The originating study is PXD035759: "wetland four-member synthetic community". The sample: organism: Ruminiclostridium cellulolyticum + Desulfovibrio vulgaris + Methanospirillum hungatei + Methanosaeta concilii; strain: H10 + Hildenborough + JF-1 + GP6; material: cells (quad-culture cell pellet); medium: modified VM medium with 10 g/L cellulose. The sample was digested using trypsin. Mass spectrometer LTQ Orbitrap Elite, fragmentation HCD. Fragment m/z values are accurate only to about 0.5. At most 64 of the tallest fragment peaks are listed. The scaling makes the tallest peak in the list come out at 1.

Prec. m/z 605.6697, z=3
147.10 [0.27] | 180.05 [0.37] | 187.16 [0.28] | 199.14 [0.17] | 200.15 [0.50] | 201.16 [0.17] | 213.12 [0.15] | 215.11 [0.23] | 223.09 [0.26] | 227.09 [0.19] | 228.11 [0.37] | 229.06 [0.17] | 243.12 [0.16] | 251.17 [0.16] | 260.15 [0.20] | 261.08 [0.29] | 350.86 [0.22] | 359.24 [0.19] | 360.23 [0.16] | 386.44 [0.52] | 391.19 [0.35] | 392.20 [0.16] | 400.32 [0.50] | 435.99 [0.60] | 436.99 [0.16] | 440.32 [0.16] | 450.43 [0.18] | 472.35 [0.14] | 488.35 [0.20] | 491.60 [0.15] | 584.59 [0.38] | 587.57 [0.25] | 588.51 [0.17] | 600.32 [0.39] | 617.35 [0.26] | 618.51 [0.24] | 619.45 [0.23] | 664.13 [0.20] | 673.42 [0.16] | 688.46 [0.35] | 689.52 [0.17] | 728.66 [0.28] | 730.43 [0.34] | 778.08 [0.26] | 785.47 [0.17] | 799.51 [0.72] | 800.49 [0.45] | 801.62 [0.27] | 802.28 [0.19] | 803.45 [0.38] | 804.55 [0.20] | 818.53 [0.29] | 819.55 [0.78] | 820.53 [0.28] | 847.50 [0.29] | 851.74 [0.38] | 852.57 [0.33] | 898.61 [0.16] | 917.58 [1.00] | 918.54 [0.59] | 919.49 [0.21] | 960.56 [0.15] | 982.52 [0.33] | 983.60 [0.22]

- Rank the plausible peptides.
  IM(ox)VKPDVVNDTDIVLK
How sure: 0.99

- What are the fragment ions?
  147.10 (y1), 243.12 (b2-H2O or y2-NH3), 260.15 (y2), 261.08 (b2), 350.86 (b6^2), 359.24 (y3), 400.32 (b7^2), 472.35 (y4), 488.35 (b4), 688.46 (y6), 689.52 (y6 isotope), 728.66 (y13^2), 778.08 (y14^2), 785.47 (y7-H2O), 799.51 (b7), 800.49 (b7 isotope), 803.45 (y7), 804.55 (y7 isotope), 851.74 (y15^2), 898.61 (b8), 917.58 (y8), 918.54 (y8 isotope)

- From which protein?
  Ribonuclease Y (rny, B8I762, Ruminiclostridium cellulolyticum), residues 474 to 489.

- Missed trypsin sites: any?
  None present.

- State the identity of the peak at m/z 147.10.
  m/z 147.10 is labelled y1, which refers to the last residue (K), charge 1+.

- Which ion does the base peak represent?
  m/z 917.58 = y8; the last 8 residues (NDTDIVLK), charge 1+.